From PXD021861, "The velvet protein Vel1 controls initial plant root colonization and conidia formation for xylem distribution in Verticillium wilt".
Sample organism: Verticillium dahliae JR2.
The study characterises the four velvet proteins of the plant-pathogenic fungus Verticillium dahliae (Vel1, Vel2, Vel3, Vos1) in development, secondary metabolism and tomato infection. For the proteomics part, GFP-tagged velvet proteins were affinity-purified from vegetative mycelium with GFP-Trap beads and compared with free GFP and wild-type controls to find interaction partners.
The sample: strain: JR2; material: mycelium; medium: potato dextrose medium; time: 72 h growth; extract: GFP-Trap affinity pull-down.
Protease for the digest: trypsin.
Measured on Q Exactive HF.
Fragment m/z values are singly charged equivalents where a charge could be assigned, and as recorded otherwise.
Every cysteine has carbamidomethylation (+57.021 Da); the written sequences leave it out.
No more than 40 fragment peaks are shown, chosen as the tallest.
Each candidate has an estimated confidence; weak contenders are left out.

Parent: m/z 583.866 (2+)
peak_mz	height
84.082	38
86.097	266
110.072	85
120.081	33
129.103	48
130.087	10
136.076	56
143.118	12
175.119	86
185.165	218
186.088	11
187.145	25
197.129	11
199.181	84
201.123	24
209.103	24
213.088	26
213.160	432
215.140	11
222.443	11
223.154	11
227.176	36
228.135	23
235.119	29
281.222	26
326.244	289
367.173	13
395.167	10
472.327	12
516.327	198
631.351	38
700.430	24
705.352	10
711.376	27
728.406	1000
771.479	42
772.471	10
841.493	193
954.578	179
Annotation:
  84.082 imm(K-NH3)
  86.097 imm(L/I)
  175.119 y1
  185.165 a2
  199.181 internal II-CO
  213.088 internal PD
  213.160 b2
  227.176 internal II
  326.244 b3
  516.327 y5
  631.351 y6
  711.376 y7-NH3
  728.406 y7
  841.493 y8
  954.578 y9
Putative peptide: LVIIPDGGVKR, 99%
Molecular formula: C53H95N15O14
Share of listed intensity explained: 84%
Bond coverage: 6 of 10
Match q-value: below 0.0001
Stretches of unproven order: L1-V2, G7-K10